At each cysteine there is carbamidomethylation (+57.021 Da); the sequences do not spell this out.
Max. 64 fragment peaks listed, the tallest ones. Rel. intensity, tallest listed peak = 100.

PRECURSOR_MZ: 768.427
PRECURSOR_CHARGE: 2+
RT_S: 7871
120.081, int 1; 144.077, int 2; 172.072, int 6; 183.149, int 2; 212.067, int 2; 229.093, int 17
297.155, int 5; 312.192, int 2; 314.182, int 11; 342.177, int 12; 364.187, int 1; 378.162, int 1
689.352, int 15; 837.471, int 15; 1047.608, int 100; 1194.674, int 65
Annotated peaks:
120.081,immonium F
144.077,a1
172.072,b1
212.067,b2-NH3
229.093,b2
312.192,int(PIT)
314.182,a3
342.177,b3
364.187,int(TYV)
689.352,int(PITYVD)
837.471,y7
1047.608,y9
1194.674,y10
Top candidate: (+43.01)-QGIFPITYVDVIK, 40%
Measured neutral mass: 1534.839 Da

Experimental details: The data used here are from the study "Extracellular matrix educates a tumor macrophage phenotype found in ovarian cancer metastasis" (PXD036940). Species of origin: Homo sapiens. Sample conditions: clinical group: ovarian cancer metastasis; extract: ECM enrichment, urea solubilization, trypsin digest. Digest: trypsin. Recorded on Q Exactive.